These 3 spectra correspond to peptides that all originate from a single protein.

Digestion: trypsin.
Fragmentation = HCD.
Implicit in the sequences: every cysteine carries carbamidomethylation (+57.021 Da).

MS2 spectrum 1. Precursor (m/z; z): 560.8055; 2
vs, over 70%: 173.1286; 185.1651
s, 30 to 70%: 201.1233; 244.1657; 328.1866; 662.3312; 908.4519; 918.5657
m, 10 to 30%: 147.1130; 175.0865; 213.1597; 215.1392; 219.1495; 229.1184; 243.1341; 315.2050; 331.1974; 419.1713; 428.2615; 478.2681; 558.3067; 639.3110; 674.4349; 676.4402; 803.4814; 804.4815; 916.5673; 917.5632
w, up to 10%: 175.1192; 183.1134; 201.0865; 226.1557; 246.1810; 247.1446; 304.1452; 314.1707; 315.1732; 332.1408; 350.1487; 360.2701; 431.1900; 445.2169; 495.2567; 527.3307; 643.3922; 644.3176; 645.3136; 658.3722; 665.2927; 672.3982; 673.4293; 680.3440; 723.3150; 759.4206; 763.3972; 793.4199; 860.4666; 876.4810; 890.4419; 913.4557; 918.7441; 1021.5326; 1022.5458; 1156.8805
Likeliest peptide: VIDLW(+15.99)FSPK
Match confidence: 90%
Fragment annotation:
| m/z | ion |
|---|---|
| 147.11 | y1 |
| 185.17 | a2 |
| 213.16 | b2 |
| 226.16 | y2-H2O |
| 244.17 | y2 |
| 314.17 | y3-NH3 |
| 328.19 | b3 |
| 331.20 | y3 |
| 431.19 | int DLW(+15.99) |
| 478.27 | y4 |
| 662.33 | y5-H2O |
| 680.34 | y5 |
| 793.42 | y6 |
| 890.44 | y7-H2O |
| 908.45 | y7 |
| 1021.53 | y8 |

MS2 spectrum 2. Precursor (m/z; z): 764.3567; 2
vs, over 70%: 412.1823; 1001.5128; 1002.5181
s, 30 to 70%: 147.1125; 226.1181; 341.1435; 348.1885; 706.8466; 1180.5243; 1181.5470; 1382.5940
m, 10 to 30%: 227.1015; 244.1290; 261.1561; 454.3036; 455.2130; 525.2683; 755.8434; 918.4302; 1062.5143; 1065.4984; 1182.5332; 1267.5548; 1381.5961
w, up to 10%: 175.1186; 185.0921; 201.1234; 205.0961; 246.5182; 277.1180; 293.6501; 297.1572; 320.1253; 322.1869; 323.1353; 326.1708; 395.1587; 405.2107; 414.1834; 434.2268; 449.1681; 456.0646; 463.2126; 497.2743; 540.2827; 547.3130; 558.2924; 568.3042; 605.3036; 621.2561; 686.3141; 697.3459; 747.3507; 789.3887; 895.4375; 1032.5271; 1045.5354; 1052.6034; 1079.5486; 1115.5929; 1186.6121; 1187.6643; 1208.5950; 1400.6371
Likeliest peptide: N(+0.98)GFEALREFDSNK
Match confidence: 99%
Fragment annotation:
| m/z | ion |
|---|---|
| 147.11 | y1 |
| 244.13 | y2-NH3 |
| 261.16 | y2 |
| 320.13 | b3 |
| 348.19 | y3 |
| 449.17 | b4 |
| 463.21 | y4 |
| 540.28 | y9²⁺ |
| 706.85 | y12²⁺ |
| 755.84 | prec-NH3²⁺ |
| 789.39 | b7 |
| 895.44 | y7 |
| 918.43 | b8 |
| 1062.51 | y9-NH3 |
| 1065.50 | b9 |
| 1079.55 | y9 |
| 1180.52 | b10 |
| 1208.60 | y10 |
| 1267.55 | b11 |
| 1381.60 | b12 |
| 1382.59 | b12 isotope |

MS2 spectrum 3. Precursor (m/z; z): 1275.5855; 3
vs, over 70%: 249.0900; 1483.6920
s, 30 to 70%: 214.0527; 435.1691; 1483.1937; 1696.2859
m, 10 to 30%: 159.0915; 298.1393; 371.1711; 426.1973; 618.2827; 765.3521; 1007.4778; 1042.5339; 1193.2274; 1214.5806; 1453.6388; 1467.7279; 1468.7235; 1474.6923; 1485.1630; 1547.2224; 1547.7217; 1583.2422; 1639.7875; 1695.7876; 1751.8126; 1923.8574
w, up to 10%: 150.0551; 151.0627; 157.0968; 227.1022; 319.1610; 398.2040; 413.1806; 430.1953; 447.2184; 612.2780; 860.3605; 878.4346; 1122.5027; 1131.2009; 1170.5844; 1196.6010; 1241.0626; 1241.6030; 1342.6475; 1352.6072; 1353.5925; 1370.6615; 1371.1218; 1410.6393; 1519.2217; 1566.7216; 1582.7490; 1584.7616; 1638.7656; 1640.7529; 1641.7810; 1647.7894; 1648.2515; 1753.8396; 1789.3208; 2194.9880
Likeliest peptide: TM(+15.99)WPEAGAPGAFIAVDRN(+0.98)GDGQITTEDELFGNQGDK
Match confidence: 90%
Fragment annotation:
| m/z | ion |
|---|---|
| 159.09 | imm W |
| 227.10 | int PE |
| 249.09 | b2 |
| 298.14 | int PEA |
| 319.16 | y3 |
| 371.17 | b3-CH4SO |
| 413.18 | int WPE |
| 426.20 | int PEAGA |
| 430.20 | y4-NH3 |
| 435.17 | b3 |
| 447.22 | y4 |
| 618.28 | y6 |
| 765.35 | y7 |
| 860.36 | b8 |
| 878.43 | y8 |
| 1007.48 | y9 |
| 1122.50 | y10 |
| 1352.61 | y12 |
| 1453.64 | y13 |
| 1474.69 | y28-NH3²⁺ |
| 1483.19 | y28²⁺ |
| 1483.69 | y28²⁺ isotope |
| 1547.22 | y30²⁺ |
| 1547.72 | y30²⁺ isotope |
| 1566.72 | y14 |
| 1582.75 | y31²⁺ |
| 1583.24 | y31²⁺ isotope |
| 1638.77 | y32-NH3²⁺ |
| 1695.79 | y33²⁺ |
| 1696.29 | y33²⁺ isotope |
| 1751.81 | y16 |
| 1923.86 | y18 |
| 2194.99 | y20 |

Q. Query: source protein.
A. EF-hand domain-containing protein (B9G79_05675, A0A1Z3N6J7, Bdellovibrio bacteriovorus).

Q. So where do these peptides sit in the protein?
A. TMWPEAGAPGAFIAVDRNGDGQITTEDELFGNQGDK (246-281), NGFEALREFDSNK (284-296), VIDLWFSPK (374-382).

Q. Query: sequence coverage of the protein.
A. 58 of its 384 residues (15%).